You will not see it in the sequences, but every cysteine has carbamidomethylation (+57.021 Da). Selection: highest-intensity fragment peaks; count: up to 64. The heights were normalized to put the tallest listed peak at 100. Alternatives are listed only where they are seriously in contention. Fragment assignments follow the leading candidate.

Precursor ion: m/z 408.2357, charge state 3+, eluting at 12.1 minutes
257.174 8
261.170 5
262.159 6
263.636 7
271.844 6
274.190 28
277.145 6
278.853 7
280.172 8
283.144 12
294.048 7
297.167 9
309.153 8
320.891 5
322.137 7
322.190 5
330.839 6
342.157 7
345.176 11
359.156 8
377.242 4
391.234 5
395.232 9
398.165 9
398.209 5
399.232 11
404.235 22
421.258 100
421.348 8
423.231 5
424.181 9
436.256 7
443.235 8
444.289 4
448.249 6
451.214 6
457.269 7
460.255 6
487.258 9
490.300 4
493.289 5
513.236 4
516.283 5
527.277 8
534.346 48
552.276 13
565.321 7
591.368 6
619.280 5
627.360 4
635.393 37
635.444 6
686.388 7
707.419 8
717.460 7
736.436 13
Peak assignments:
274.190 → y2
421.258 → y3
534.346 → y4
635.393 → y5
736.436 → y6
359.156 → b3
487.258 → b4
345.176 → b6++
404.235 → y3-NH3
516.283 → b9-NH3++
Peptide call: KDDKTTLFVR
Match probability: 99%
Formula: C54H91N15O17 | Theoretical neutral mass: 1221.6717 Da | Share of listed intensity explained: 48% | Bond coverage: 6 of 9 | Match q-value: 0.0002 | Protein's organism: Hordeum vulgare | Residues whose order the peaks leave open: K1-D3, V9-R10

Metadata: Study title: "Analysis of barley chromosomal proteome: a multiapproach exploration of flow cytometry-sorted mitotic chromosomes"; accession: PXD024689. The sample was obtained from Hordeum vulgare. Sample conditions: strain: Morex. Cleavage enzyme: trypsin. Source instrument: maXis.